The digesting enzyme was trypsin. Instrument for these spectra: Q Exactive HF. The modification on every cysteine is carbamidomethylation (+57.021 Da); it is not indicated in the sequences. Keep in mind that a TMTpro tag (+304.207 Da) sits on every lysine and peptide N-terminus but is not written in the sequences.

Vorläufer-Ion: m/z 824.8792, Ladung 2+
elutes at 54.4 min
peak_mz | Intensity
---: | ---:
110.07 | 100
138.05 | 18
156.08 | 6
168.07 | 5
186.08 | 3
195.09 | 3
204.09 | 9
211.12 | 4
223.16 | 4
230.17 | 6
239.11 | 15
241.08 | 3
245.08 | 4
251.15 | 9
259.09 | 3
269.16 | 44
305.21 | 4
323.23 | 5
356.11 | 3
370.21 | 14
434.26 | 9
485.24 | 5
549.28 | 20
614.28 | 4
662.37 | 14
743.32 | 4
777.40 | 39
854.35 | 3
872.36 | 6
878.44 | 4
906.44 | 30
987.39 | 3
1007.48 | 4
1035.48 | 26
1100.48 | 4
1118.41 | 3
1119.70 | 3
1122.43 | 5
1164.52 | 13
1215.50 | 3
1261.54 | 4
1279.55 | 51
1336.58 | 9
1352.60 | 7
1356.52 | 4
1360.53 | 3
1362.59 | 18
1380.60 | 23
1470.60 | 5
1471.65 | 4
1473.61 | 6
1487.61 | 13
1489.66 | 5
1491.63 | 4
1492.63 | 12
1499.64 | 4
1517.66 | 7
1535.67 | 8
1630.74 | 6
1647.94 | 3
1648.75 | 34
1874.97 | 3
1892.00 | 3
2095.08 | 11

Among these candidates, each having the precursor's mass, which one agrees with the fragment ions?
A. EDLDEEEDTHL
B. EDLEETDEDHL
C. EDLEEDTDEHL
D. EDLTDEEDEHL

The answer is A. The b and y ions that match come to 19 for A, 9 for B, 11 for C and 11 for D.

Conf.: 0.99
Fragment assignments: immonium H 110.07 | TH-CO internal 211.12 | TH internal 239.11 | EE-H2O internal 241.08 | DE internal 245.08 | y2-H2O 251.15 | EE internal 259.09 | y2 269.16 | tag ion 305.21 | y3 370.21 | b1 434.26 | y4 485.24 | b2 549.28 | y5 614.28 | b3 662.37 | y6 743.32 | b4 777.40 | y7-H2O 854.35 | y7 872.36 | a5 878.44 | b5 906.44 | y8 987.39 | a6 1007.48 | b6 1035.48 | y9 1100.48 | b7 1164.52 | y10 1215.50 | b8-H2O 1261.54 | b8 1279.55 | a9 1352.60 | b9-H2O 1362.59 | b9 1380.60 | a10 1489.66 | b10-H2O 1499.64 | b10 1517.66 | precursor 1648.75